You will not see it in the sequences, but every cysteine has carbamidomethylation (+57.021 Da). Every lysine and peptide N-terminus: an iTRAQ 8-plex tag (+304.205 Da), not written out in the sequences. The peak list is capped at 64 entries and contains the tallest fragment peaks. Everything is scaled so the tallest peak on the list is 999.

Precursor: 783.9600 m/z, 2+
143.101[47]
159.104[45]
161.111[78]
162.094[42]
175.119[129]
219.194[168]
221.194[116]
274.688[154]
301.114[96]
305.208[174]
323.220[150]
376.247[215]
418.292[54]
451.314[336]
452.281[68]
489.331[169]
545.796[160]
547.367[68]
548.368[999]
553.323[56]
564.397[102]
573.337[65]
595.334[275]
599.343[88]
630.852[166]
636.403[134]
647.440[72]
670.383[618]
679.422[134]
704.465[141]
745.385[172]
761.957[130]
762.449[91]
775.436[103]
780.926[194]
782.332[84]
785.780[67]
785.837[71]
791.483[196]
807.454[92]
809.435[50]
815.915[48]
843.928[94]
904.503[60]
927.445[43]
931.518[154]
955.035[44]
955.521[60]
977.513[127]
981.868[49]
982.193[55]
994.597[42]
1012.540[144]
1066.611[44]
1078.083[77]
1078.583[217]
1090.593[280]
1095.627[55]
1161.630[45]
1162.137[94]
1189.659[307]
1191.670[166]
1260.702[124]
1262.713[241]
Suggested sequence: ALFSATVTPTVR
Estimated confidence: 0.99
PTMs: only the fixed ones | Precursor mass error: -1.9 ppm | Share of listed intensity explained: 16% | Source protein: RNA helicase (PHATRDRAFT_32758, B7FSJ5) | Organism: Phaeodactylum tricornutum | Residues the ladder does not order: S4-V7, P9-V11
Assignments: 175.12 y1, 376.25 b1, 489.33 b2, 573.34 y5, 636.40 b3, 775.44 parent-NH3²⁺, 931.52 y9, 994.60 b7, 1078.58 y10, 1095.63 b8, 1191.67 y11

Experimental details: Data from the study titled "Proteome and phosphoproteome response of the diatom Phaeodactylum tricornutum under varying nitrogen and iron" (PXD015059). Organism: Phaeodactylum tricornutum. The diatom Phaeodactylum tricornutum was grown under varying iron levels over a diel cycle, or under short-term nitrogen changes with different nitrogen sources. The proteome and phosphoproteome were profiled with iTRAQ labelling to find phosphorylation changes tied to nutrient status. Digestion protease: trypsin. Which instrument? LTQ Orbitrap Velos.